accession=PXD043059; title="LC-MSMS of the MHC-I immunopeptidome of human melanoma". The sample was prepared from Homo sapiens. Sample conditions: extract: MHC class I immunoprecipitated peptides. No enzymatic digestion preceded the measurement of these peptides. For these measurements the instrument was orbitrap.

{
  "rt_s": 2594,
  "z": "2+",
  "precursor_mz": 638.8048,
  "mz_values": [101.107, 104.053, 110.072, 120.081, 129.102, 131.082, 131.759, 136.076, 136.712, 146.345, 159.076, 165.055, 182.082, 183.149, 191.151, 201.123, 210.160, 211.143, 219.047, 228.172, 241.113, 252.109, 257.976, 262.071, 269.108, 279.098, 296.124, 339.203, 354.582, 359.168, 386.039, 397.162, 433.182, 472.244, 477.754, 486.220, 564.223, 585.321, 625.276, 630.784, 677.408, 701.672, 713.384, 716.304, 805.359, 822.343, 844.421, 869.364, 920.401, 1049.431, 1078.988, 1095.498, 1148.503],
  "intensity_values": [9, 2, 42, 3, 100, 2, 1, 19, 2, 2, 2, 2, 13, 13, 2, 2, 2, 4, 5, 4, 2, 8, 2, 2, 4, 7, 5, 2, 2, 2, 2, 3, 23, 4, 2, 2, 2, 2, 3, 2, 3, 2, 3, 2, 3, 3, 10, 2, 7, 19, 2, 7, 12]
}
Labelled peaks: 101.107 [a1], 104.053 [immonium M], 110.072 [immonium H], 136.076 [immonium Y], 182.082 [y1], 210.160 [b2-H2O], 211.143 [b2-NH3], 228.172 [b2], 241.113 [internal MH-CO], 252.109 [internal HN], 269.108 [internal MH], 279.098 [y2-NH3], 296.124 [y2], 339.203 [b3-H2O], 433.182 [y3], 472.244 [b4], 486.220 [internal EDIQ], 564.223 [y4], 585.321 [b5], 713.384 [b6], 805.359 [y6], 844.421 [b7], 920.401 [y7], 1049.431 [y8], 1148.503 [y9]
Candidate sequences:
1. KVEDIQMHNY (prob. 0.99)
PTMs: none
Matched intensity: 54%
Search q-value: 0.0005
Precursor neutral mass: 1275.595 Da